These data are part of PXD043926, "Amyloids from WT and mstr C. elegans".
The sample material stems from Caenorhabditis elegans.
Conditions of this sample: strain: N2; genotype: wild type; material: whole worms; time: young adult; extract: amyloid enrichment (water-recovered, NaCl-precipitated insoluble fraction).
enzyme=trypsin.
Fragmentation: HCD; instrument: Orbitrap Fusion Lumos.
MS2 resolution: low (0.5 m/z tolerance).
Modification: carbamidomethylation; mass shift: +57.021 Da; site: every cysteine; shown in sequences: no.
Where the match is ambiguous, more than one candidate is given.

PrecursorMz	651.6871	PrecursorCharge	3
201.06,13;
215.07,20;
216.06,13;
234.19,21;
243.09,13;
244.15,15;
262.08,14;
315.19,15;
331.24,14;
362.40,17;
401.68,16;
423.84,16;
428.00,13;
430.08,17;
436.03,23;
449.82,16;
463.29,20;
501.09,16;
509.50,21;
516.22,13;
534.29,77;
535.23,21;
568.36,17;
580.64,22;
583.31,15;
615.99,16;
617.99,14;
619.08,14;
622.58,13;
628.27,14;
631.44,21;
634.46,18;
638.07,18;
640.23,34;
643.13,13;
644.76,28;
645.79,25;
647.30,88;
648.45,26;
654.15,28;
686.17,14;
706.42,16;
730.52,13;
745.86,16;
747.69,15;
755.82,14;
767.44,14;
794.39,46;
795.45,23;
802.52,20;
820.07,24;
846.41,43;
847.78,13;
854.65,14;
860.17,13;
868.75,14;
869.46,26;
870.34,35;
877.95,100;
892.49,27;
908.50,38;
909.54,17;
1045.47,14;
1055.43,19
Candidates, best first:
- AKDLNKEVFNFLATAGSK | confident, 99%
Modified residues: none
Theoretical neutral mass: 1952.0367 Da
Explained intensity: 41%
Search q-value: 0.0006
From protein: Probable aconitate hydratase, mitochondrial (aco-2, P34455)
Residues: 140-157
Order taken from the database: A1-K2, L4-N5, K6-V8, T14-G16, S17-K18
Fragment ions: {"y2+": 234.19, "y5+": 463.29, "y6+": 534.29, "y7+": 647.30, "y8+": 794.39, "y9+": 908.50, "y13++": 706.42, "y15++": 820.07, "y16++": 877.95, "b3+": 315.19, "b8++": 449.82, "b11++": 654.15, "b13++": 745.86, "y6+ 13C": 535.23, "y7+ 13C": 648.45, "y8+ 13C": 795.45, "y9+ 13C": 909.54}